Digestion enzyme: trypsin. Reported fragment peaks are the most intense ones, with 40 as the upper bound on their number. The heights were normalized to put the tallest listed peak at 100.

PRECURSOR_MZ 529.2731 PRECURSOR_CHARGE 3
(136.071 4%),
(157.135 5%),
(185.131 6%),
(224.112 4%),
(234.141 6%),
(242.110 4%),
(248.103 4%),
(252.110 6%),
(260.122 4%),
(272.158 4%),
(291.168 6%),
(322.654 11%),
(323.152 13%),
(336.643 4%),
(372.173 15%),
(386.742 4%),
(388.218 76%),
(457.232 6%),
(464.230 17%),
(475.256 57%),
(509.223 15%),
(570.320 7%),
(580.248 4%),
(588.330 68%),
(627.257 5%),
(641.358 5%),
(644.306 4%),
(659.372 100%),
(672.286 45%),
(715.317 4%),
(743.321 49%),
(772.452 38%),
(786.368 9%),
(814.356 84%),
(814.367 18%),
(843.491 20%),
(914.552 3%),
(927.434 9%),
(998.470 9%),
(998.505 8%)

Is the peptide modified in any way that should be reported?
No modification to report.

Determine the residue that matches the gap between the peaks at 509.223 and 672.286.
Delta = 163.063; match: tyrosine (Y) (residue mass 163.063).

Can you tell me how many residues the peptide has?
Peptide length = 15 residues.

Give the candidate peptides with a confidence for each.
HNAWYAALALSPGSK (prob. 0.99)

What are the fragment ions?
mz,ion
234.14,y2
291.17,y3
388.22,y4
475.26,y5
588.33,y6
659.37,y7
772.45,y8
386.74,y8++
843.49,y9
914.55,y10
252.11,b2
323.15,b3
509.22,b4
672.29,b5
336.64,b5++
743.32,b6
372.17,b6++
814.37,b7
927.43,b8
464.23,b8++
998.47,b9
457.23,y5-H2O
570.32,y6-H2O
641.36,y7-H2O
224.11,a2
786.37,a7
157.14,AL-CO internal
185.13,AL internal
242.11,SPG internal
272.16,ALS internal

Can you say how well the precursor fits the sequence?
Expected m/z 529.2756; deviation -4.7 ppm.